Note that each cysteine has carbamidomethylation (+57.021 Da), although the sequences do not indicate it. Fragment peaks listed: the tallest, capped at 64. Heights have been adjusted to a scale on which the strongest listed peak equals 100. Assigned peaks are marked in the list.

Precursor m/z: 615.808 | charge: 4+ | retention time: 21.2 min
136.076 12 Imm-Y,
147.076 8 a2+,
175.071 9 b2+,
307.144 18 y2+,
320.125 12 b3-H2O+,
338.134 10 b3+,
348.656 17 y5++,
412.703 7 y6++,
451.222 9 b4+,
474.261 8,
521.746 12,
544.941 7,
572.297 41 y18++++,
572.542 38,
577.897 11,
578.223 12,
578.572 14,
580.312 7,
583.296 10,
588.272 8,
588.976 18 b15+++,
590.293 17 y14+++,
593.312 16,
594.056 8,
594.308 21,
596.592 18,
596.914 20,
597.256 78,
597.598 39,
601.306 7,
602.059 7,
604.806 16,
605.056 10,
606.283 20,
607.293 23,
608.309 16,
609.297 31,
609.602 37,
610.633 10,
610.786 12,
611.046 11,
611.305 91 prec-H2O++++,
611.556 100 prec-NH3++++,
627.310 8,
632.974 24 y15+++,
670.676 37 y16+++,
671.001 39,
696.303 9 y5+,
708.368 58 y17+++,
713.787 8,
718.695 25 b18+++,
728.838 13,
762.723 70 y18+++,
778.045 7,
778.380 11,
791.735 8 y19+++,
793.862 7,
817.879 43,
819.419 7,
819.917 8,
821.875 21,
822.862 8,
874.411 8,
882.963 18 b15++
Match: SSYLIQHQRIHTGDKPYECK (probable)
Modifications: only the fixed ones | Formula: C107H166N32O33S | Matched intensity: 46% | Cleavages seen: 9 of 19 | Observed mass: 2459.203 Da

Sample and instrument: Conditions of this sample: run type: standard. Precursors were fragmented using HCD. Source: synthetic peptides.